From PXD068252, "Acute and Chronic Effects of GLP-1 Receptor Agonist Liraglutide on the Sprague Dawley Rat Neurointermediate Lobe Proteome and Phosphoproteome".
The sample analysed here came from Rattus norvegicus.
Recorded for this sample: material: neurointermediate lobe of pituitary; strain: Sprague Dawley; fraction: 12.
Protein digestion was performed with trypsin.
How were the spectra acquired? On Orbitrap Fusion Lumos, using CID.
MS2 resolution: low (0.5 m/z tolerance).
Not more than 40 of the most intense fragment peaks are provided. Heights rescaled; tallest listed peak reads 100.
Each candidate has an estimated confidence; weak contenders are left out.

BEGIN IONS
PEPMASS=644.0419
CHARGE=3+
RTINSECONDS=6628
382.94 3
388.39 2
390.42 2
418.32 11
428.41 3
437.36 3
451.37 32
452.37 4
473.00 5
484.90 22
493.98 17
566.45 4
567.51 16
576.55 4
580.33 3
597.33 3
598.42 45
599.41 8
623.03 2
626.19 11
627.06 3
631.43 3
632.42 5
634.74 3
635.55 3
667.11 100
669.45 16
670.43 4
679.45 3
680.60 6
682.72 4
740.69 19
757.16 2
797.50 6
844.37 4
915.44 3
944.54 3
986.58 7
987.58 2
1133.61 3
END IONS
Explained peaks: b9²⁺ (667.11), y2 (598.42), y1 (451.37), b6-H2O²⁺ (484.90), b10²⁺ (740.69), b6²⁺ (493.98), b7²⁺ (567.51), y3 (669.45), b1 (418.32), y2 isotope (599.41), b6 (986.58), y4 (797.50), y5²⁺ (473.00), y1 isotope (452.37), y3 isotope (670.43), b8²⁺ (631.43), y5 (944.54), b5²⁺ (437.36), b7 (1133.61), b6 isotope (987.58), y10²⁺ (757.16)
Match: (tmtpro)-LPPC(cam)TIFQAFK(tmtpro)
Estimated probability: 99%
Mods: a TMTpro tag on the N-terminus, carbamidomethylation on C4 and a TMTpro tag on K11
Formula: C79[13C]14H146N16[15N]4O21S
Theoretical neutral mass: 1929.1043 Da
Error: -0.2 ppm
Share of listed intensity explained: 82%
Bonds covered: 7 of 10
Observed mass: 1929.104 Da
Order not shown by the fragments: P2-T5